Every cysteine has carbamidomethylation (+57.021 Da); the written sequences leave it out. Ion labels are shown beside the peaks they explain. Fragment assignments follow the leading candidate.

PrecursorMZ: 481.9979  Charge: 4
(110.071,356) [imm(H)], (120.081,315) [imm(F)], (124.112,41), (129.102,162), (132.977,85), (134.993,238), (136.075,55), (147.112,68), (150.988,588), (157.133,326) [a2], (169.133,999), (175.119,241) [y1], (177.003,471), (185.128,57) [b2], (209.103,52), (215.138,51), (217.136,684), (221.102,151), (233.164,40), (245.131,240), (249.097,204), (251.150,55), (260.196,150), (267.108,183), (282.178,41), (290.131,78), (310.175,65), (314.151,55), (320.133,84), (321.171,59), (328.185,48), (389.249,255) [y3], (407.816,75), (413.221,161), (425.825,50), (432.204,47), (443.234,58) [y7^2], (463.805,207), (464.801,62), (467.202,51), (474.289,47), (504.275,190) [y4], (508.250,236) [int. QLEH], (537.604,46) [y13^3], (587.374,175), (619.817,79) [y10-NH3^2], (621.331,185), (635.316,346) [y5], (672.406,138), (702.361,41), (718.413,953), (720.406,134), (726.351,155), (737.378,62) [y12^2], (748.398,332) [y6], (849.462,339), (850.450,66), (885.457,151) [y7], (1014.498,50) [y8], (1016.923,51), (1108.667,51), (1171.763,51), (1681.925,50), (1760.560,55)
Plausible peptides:
* ALEHAFQLEHIMDLTR with an M+1 precursor (prob. 0.90)
Modified residues: none
Formula: C85H134N24O25S
Calculated monoisotopic mass: 1922.9673 Da
Intensity explained: 28%
From protein: Cytoplasmic dynein 1 heavy chain 1 (DYNC1H1, Q14204)
Location: 2436-2451
Observed mass: 1923.962 Da (M+1 peak)
Stretches of unproven order: A1-L2, A5-L8, L14-T15

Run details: Material from Homo sapiens was analysed. Peptides were generated by digestion with trypsin. Acquired with HCD fragmentation.